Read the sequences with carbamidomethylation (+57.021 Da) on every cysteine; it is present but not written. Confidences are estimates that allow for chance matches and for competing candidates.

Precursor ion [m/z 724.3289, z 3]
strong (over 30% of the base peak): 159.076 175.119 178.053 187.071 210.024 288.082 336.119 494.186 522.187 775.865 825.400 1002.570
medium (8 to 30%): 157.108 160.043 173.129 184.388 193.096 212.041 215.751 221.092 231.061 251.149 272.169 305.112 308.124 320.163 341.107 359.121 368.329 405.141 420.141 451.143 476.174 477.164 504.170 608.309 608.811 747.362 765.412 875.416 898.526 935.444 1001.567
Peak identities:
m/z 175.119: y_1+ +R
m/z 608.309: y_9++
m/z 747.362: y_11++ +YD
m/z 775.865: y_12++ +G
m/z 825.400: y_13++ +V
m/z 935.444: y_15++ +GY
m/z 187.071: b_2+ +AD
m/z 359.121: b_4+ +DG
m/z 522.187: b_5+ +Y
m/z 157.108: y_1-H2O+
m/z 875.416: y_6-NH3+
m/z 341.107: b_4-H2O+
m/z 504.170: b_5-H2O+
m/z 159.076: a_2+
m/z 494.186: a_5+
m/z 193.096: int GY-CO
m/z 221.092: int GY
m/z 231.061: int DD
m/z 288.082: int DDG
m/z 320.163: int GYV
m/z 336.119: int DGY
m/z 451.143: int DDGY
m/z 608.811: y_9++ 13C
Putative peptide: ADDGYVGYDSVHFHRYNR
Reliability: good, 90%
Mods: none | Theoretical neutral mass: 2169.9617 Da | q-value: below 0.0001 | Taxon: Leishmania tarentolae | Measured neutral mass: 2169.965 Da

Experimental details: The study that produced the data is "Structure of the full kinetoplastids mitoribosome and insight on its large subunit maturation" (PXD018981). The study's record names Leishmania tarentolae and Trypanosoma cruzi cruzi. The proteins underwent trypsin digestion. Recorded with HCD fragmentation (instrument: Q Exactive).